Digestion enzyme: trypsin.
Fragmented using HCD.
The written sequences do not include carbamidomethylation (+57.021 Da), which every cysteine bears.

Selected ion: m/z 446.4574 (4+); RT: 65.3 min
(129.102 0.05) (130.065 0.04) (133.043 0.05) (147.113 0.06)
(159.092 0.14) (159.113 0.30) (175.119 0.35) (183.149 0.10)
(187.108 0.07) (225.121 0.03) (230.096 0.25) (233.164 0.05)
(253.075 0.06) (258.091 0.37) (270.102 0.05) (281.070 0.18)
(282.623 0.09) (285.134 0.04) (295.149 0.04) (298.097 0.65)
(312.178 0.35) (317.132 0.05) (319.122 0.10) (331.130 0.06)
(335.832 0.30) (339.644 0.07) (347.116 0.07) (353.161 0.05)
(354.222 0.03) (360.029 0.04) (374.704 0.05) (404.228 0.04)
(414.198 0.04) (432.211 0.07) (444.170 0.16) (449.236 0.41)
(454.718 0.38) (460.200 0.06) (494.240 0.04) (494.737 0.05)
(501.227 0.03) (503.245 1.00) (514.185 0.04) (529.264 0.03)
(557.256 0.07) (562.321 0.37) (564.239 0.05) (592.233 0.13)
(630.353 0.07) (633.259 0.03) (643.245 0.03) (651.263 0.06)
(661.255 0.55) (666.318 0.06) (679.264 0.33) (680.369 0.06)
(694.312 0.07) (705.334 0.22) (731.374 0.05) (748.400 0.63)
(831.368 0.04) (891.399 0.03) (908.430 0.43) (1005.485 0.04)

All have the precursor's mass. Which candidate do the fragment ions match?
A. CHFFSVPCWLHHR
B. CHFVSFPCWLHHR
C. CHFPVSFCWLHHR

(A)

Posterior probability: 0.99
Peak annotations: {"503.245": "y(7)++", "298.097": "b(2)", "748.400": "y(5)", "661.255": "b(5)-H2O", "908.430": "y(6)", "449.236": "y(3)", "454.718": "y(6)++", "258.091": "PC internal", "562.321": "y(4)", "312.178": "y(2)", "175.119": "y(1)", "679.264": "b(5)", "159.113": "SV-CO internal", "335.832": "y(7)+++", "230.096": "PC-CO internal", "444.170": "PCW internal", "159.092": "imm W", "592.233": "b(4)", "319.122": "CW-CO internal", "187.108": "SV internal", "347.116": "CW internal", "557.256": "PCWL internal", "694.312": "PCWLH internal", "432.211": "y(3)-NH3", "460.200": "CWL internal", "331.130": "b(5)-H2O++", "374.704": "y(5)++", "270.102": "a(2)", "564.239": "a(4)", "494.737": "y(7)-NH3++", "133.043": "a(1)", "731.374": "y(5)-NH3", "295.149": "y(2)-NH3", "831.368": "PCWLHH internal", "1005.485": "y(7)", "285.134": "HF internal", "891.399": "y(6)-NH3", "225.121": "y(3)++"}